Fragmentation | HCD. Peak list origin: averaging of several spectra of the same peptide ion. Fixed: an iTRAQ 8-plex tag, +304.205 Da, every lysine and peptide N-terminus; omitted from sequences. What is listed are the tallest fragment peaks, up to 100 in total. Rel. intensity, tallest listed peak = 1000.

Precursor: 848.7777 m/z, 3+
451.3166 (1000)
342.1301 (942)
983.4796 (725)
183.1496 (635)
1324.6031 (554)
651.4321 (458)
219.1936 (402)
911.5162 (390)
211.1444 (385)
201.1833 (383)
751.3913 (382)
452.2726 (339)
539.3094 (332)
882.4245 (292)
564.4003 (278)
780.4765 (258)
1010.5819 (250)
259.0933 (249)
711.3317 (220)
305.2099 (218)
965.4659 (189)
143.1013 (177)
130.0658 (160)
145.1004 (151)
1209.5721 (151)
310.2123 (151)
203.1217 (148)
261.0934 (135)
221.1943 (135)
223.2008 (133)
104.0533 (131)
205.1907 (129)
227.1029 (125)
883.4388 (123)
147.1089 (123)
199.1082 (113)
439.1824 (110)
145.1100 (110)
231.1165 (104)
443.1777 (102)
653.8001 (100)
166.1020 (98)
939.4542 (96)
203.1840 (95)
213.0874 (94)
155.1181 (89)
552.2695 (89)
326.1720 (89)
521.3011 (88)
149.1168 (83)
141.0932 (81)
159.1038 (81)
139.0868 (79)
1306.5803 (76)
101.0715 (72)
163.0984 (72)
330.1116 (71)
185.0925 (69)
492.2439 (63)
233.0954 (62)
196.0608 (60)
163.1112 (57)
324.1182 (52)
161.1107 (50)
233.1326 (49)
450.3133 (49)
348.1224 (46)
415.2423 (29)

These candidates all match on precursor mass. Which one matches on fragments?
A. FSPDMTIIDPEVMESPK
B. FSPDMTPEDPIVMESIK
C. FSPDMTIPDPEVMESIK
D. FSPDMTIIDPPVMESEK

Candidate B, FSPDMTPEDPIVMESIK.

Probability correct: 0.99
Ion assignments: 104.0533 imm(M), 183.1496 int(PI-CO), 185.0925 int(SP), 199.1082 int(TP), 203.1217 int(VM-CO), 211.1444 int(PI), 213.0874 int(PD), 227.1029 int(PE), 231.1165 int(VM), 233.0954 int(MT), 261.0934 int(ME), 305.2099 intact tag, 310.2123 int(PIV), 324.1182 int(PED-H2O), 326.1720 int(DPI), 330.1116 int(DMT-H2O), 342.1301 int(PED), 348.1224 int(DMT), 439.1824 int(PEDP), 443.1777 int(TPED), 451.3166 y1, 452.2726 b1, 521.3011 b2-H2O, 539.3094 b2, 552.2695 int(PEDPI), 564.4003 y2, 651.4321 y3, 751.3913 b4, 780.4765 y4, 882.4245 b5, 883.4388 b5 M+1, 911.5162 y5, 965.4659 b6-H2O, 983.4796 b6, 1010.5819 y6, 1209.5721 b8, 1306.5803 b9-H2O, 1324.6031 b9